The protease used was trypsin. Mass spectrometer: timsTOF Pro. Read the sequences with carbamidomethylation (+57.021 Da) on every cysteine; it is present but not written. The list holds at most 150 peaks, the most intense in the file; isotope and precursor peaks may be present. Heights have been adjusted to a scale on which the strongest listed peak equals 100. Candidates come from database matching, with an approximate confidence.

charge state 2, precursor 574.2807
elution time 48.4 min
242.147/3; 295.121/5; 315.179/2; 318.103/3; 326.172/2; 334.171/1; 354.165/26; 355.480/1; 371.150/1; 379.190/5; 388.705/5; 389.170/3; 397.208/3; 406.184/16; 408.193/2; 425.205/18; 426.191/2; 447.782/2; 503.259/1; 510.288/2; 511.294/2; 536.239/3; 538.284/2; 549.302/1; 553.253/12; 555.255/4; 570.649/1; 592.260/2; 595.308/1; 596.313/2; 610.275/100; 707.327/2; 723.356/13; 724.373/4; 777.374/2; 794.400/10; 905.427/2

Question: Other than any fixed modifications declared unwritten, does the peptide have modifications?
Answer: Yes. On the peptide: cyclisation to pyroglutamate on the N-terminus.

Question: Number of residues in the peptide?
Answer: The peptide is 10 residues long.

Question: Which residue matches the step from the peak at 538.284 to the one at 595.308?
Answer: Difference 57.024, in line with glycine (G) (residue mass 57.021).

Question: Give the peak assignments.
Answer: 406.184 (y3); 553.253 (y4); 610.275 (y5); 723.356 (y6); 794.400 (y7); 354.165 (b3); 425.205 (b4); 538.284 (b5); 595.308 (b6); 777.374 (y7-NH3); 905.427 (y8-H2O); 724.373 (b7-H2O); 326.172 (a3); 397.208 (a4); 510.288 (a5); 242.147 (ALG internal)

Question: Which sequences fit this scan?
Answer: [Gln->pyro-Glu]-QLEALGFACR (firm, 99%)

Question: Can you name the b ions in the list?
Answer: b3, b4, b5 and b6.

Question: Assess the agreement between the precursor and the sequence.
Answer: Theoretical m/z 574.2819; mass error -2.0 ppm.